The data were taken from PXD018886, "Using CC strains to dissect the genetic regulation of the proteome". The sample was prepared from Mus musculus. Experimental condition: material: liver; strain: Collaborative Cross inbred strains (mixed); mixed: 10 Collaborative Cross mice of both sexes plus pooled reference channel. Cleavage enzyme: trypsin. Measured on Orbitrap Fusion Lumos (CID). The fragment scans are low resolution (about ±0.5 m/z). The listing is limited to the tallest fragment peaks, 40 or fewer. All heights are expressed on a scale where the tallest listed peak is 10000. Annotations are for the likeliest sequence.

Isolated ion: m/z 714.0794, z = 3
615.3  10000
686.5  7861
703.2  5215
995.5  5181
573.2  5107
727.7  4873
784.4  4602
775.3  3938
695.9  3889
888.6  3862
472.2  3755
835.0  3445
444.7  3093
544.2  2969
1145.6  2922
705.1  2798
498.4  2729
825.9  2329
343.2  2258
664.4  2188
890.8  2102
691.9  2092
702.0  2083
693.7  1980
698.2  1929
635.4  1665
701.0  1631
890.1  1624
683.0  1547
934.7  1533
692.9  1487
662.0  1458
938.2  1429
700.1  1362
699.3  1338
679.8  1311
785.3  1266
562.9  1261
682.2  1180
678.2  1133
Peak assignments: 343.2 -> y(3)+ | 472.2 -> y(4)+ | 573.2 -> y(5)+ | 686.5 -> y(6)+ | 995.5 -> y(9)+ | 498.4 -> y(9)++ | 562.9 -> y(10)++ | 775.3 -> b(5)+ | 888.6 -> b(6)+ | 444.7 -> b(6)++ | 1145.6 -> b(8)+ | 678.2 -> b(10)++ | 727.7 -> b(11)++ | 784.4 -> b(12)++ | 835.0 -> b(13)++ | 825.9 -> y(15)++ or b(13)-H2O++
Sequence: (+229.16)-YPATIIQEPLVLTEPAR
Confidence: 0.99
Mods: a TMT 6/10/11-plex tag on the N-terminus
Elemental formula: C96[13C]4H163N22[15N]O28
Calculated mass: 2139.2142 Da
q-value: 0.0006
From protein: Dimethylglycine dehydrogenase, mitochondrial (Dmgdh, Q9DBT9)
Residues: 831-847
Peptide ends: one end was not made by the enzyme